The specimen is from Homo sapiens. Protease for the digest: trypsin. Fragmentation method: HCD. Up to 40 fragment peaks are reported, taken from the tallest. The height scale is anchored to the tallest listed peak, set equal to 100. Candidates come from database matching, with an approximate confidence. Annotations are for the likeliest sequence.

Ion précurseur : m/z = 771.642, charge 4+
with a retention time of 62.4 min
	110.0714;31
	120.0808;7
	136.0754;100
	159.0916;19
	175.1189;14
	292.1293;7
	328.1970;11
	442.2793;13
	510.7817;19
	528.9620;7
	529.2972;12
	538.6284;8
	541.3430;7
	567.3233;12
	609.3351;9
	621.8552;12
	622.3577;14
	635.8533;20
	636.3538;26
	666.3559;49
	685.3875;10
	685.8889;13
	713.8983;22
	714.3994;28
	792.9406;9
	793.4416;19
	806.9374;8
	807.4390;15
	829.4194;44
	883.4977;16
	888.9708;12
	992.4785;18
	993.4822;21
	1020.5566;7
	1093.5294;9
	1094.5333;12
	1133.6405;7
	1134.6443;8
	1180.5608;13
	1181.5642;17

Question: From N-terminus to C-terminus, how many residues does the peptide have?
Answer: Residue count: 23.

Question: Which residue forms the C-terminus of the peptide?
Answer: R = arginine.

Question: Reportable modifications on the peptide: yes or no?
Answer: Yes, record a TMTpro tag on the N-terminus.

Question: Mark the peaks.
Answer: 175.1189 is y1, 609.3351 is y5, 666.3559 is y6, 829.4194 is y7, 992.4785 is y8, 1093.5294 is y9, 1180.5608 is y10, 541.3430 is b2, 328.1970 is b3^2+, 883.4977 is b5, 1020.5566 is b6, 510.7817 is b6^2+, 1133.6405 is b7, 567.3233 is b7^2+, 635.8533 is b8^2+, 685.3875 is b9^2+, 713.8983 is b10^2+, 806.9374 is b11^2+, 292.1293 is internal YQ, 110.0714 is immonium H, 120.0808 is immonium F, 136.0754 is immonium Y, 159.0916 is immonium W, 636.3538 is b8^2+ 13C, 685.8889 is b9^2+ 13C, 714.3994 is b10^2+ 13C, 807.4390 is b11^2+ 13C, 993.4822 is y8 13C, 1094.5333 is y9 13C, 1134.6443 is b7 13C, 1181.5642 is y10 13C

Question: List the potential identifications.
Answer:
- (tmtpro)-HVNIDHLHVGWYQSTYYGSFVTR: 0.99

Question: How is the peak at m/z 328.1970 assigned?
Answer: m/z 328.1970 corresponds to b3^2+, i.e. the first 3 residues (HVN), charge 2+.

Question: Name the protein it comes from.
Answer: Eukaryotic translation initiation factor 3 subunit H (EIF3H, O15372), residues 109 to 131.

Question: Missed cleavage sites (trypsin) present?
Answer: Zero missed sites.

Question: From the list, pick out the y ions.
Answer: y1, y5, y6, y7, y8, y9 and y10.